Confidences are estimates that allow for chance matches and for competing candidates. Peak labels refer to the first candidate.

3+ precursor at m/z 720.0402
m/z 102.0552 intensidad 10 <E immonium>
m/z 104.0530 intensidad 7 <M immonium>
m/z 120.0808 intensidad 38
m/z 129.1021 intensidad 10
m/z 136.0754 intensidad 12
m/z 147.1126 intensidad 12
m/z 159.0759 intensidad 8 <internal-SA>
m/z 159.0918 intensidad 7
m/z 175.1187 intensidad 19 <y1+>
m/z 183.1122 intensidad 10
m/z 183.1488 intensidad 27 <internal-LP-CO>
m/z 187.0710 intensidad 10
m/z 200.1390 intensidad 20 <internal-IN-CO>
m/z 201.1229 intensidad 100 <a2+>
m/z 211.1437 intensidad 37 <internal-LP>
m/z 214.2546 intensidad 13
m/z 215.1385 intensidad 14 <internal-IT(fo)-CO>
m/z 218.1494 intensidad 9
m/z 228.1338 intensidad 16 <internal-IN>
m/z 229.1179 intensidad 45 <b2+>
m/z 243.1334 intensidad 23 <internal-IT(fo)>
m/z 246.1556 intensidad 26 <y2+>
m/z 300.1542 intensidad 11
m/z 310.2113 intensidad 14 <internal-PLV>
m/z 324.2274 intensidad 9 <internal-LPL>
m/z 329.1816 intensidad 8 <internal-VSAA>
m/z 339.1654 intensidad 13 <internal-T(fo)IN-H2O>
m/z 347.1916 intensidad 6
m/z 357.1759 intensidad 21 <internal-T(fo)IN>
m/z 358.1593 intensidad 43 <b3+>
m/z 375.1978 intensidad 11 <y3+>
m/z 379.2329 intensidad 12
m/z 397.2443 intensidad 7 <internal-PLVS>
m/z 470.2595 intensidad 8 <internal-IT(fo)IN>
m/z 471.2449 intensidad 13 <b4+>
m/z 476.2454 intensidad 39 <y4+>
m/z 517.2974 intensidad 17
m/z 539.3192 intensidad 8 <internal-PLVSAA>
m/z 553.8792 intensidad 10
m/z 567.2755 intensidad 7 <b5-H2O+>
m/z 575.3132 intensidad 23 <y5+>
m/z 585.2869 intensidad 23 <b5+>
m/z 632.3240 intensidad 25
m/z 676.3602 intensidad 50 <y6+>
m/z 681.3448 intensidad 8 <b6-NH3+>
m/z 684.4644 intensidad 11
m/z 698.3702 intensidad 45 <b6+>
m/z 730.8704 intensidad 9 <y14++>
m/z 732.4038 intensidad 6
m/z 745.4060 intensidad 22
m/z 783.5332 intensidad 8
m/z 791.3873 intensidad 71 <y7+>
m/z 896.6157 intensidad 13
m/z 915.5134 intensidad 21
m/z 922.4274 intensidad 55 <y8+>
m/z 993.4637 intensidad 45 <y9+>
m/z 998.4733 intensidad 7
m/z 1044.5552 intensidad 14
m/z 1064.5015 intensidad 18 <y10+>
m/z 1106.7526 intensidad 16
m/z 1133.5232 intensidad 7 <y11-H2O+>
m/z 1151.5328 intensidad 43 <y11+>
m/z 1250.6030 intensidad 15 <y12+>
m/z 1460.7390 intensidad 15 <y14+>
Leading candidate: DIT(fo)INLPLVSAAMDTVTEAR
Est. probability: 90%
Monoisotopic mass: 2157.0987 Da
Error: +0.0 ppm
Precursor neutral mass: 2157.099 Da

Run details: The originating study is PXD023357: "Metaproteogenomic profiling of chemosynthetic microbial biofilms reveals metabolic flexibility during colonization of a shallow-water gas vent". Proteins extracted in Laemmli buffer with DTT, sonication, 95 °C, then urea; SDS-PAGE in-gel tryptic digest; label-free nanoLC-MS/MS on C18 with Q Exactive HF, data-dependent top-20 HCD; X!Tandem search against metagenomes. Conditions of this sample: organism: microbial mat metagenome (Epsilon- and Gammaproteobacteria); material: filamentous microbial biofilm; setting: shallow-water marine gas vent, about 3 m depth; extract: total protein, Laemmli buffer and urea, in-gel trypsin digest; method: label-free nanoLC-MS/MS, C18, Q Exactive HF, data-dependent acquisition. enzyme=trypsin.